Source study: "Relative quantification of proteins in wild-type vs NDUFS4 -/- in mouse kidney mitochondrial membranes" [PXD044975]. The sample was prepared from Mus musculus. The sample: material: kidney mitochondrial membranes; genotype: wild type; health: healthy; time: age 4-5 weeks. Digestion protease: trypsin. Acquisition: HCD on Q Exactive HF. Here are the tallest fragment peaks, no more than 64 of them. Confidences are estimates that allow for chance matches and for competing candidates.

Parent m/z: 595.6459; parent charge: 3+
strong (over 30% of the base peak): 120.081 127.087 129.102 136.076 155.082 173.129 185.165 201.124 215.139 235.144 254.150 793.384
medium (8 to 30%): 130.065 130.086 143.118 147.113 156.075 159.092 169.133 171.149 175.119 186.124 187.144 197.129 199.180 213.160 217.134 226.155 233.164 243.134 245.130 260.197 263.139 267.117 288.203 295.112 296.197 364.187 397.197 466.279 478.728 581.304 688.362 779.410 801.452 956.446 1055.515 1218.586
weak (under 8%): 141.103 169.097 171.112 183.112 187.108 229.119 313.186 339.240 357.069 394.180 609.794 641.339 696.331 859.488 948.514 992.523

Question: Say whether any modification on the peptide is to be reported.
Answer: No, there is none to report.

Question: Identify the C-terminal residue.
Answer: It is arginine (R).

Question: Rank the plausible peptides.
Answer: GPVLTVYVYPDDKYR
Assignment confidence: 0.99

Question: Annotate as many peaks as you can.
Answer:
136.076 → immonium Y
127.087 → a2
793.384 → y6
155.082 → b2
254.150 → b3
956.446 → y7
175.119 → y1
397.197 → y6^2+
466.279 → y3
581.304 → y4
1055.515 → y8
364.187 → int. TVY
226.155 → a3
1218.586 → y9
478.728 → y7^2+
696.331 → y5
609.794 → y9^2+